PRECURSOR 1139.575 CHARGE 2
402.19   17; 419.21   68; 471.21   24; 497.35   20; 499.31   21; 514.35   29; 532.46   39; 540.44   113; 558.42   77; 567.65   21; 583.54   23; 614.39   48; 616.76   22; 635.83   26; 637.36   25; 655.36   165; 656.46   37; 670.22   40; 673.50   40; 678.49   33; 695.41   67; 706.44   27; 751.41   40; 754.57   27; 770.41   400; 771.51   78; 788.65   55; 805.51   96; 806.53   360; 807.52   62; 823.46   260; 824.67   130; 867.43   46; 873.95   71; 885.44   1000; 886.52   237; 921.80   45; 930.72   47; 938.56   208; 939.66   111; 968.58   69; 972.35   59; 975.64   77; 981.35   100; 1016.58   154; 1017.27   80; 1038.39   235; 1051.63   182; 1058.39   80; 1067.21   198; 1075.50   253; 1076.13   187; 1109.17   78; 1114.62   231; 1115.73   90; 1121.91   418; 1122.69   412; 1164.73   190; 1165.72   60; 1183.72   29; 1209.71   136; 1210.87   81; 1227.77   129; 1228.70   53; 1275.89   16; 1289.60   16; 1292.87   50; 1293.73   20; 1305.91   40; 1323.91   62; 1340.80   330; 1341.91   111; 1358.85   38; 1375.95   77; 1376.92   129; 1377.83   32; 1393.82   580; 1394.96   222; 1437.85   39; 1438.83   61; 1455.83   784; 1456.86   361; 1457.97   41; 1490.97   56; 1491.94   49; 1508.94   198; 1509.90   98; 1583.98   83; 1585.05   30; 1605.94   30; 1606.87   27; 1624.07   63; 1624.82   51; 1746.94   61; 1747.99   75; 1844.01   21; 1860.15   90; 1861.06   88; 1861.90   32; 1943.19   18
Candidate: VFHRDDDTKLIDQYLTNGK, 99%
Modified residues: none | Chemical formula: C100H156N28O33 | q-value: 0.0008 | Precursor neutral mass: 2277.135 Da | Residues whose order the peaks leave open: V1-F2, H3-R4, G18-K19
Identified fragments:
| m/z | ion |
|---|---|
| 402.19 | y(4)-NH3 |
| 419.21 | y(4) |
| 514.35 | y(5)-H2O |
| 532.46 | y(5) |
| 540.44 | b(4) |
| 637.36 | b(5)-H2O |
| 655.36 | b(5) |
| 656.46 | b(5) 13C |
| 678.49 | y(6)-NH3 |
| 695.41 | y(6) |
| 770.41 | b(6) |
| 771.51 | b(6) 13C |
| 805.51 | y(7)-H2O |
| 806.53 | y(7)-NH3 |
| 807.52 | y(7)-NH3 13C |
| 823.46 | y(7) |
| 867.43 | b(7)-H2O |
| 885.44 | b(7) |
| 886.52 | b(7) 13C |
| 938.56 | y(8) |
| 939.66 | y(8) 13C |
| 968.58 | b(8)-H2O |
| 981.35 | b(16)^2+ |
| 1016.58 | y(17)^2+ |
| 1038.39 | b(17)^2+ |
| 1051.63 | y(9) |
| 1114.62 | b(9) |
| 1115.73 | b(9) 13C |
| 1164.73 | y(10) |
| 1165.72 | y(10) 13C |
| 1209.71 | b(10)-H2O |
| 1210.87 | b(10)-H2O 13C |
| 1227.77 | b(10) |
| 1228.70 | b(10) 13C |
| 1292.87 | y(11) |
| 1293.73 | y(11) 13C |
| 1340.80 | b(11) |
| 1341.91 | b(11) 13C |
| 1375.95 | y(12)-H2O |
| 1376.92 | y(12)-NH3 |
| 1377.83 | y(12)-NH3 13C |
| 1393.82 | y(12) |
| 1394.96 | y(12) 13C |
| 1437.85 | b(12)-H2O |
| 1438.83 | b(12)-NH3 |
| 1455.83 | b(12) |
| 1456.86 | b(12) 13C |
| 1490.97 | y(13)-H2O |
| 1508.94 | y(13) |
| 1509.90 | y(13) 13C |
| 1583.98 | b(13) |
| 1585.05 | b(13) 13C |
| 1605.94 | y(14)-H2O |
| 1746.94 | b(14) |
| 1747.99 | b(14) 13C |
| 1860.15 | b(15) |
| 1861.06 | b(15) 13C |
| 1943.19 | b(16)-H2O |

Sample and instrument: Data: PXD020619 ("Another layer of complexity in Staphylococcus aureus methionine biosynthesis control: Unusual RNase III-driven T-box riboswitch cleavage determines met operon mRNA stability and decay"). Taxon: Staphylococcus aureus subsp. aureus str. Newman. The proteins were cleaved with trypsin. Fragments were measured at unit resolution, so match them within 0.5 m/z.